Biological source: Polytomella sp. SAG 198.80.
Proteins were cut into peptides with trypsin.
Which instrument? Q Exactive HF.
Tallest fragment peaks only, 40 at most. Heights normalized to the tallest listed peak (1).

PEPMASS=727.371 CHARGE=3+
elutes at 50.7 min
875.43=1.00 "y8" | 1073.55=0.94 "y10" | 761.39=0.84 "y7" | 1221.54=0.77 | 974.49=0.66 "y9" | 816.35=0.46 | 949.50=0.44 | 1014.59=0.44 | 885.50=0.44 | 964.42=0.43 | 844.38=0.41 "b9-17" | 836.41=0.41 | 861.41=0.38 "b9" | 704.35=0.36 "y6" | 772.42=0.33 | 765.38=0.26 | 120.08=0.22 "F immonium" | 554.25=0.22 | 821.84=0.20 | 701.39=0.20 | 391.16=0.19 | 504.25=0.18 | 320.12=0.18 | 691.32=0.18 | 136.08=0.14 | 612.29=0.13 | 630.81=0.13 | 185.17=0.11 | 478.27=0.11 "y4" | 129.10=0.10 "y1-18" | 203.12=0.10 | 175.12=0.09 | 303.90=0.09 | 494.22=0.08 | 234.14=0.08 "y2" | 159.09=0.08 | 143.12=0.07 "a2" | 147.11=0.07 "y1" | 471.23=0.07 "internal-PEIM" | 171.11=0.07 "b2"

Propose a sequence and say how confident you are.
* AVANETGAFFVVVNGPEIMSK - 99%

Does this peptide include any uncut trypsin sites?
No, none.

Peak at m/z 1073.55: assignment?
The annotation at m/z 1073.55 is y10, which stands for the last 10 residues (VVNGPEIMSK), charge 1+.

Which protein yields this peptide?
Cell division cycle protein 48 (PPAR00522_LOCUS7391, A0A6U0V8L6, Polytomella parva), residues 259 to 279.